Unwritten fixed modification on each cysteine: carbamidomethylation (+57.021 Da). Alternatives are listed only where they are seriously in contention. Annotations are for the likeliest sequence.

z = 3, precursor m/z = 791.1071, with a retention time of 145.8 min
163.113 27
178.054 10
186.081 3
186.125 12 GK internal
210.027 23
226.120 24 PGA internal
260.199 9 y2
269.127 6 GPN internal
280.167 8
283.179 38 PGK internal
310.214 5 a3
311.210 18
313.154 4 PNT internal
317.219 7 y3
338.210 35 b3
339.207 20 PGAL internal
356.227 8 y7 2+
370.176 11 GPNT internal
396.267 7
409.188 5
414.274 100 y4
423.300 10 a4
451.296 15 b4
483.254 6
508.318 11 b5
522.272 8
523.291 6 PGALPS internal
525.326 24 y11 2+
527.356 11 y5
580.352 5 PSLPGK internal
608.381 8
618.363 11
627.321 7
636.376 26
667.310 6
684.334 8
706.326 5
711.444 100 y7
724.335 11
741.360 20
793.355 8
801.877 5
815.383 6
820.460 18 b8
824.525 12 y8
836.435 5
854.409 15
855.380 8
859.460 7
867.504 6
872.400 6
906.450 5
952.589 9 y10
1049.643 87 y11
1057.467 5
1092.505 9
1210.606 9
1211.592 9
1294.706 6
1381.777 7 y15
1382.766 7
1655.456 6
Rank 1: [-17.0265]-QILLGPNTGLSGGMPGALPSLPGKI (prob. 0.99)
Mods: cyclisation to pyroglutamate on the N-terminus; Molecular formula: C107H179N27O31S; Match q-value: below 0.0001; Protein match: Mitochondrial import receptor subunit TOM22 homolog (TOMM22, Q9NS69); Organism: Homo sapiens; Observed mass: 2370.299 Da; Stretches of unproven order: Q1-L3, P6-T8, G9-L10, S11-M14, G16-A17, P19-S20, K24-I25

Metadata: Organism: Homo sapiens. The sample: strain: Huh7.5; material: hepatoma cells; treatment: transfected with eYFP-ATZ; extract: GFP-Trap pull-down of eYFP-ATZ. The enzyme used for digestion was trypsin. How were the ions fragmented? By HCD.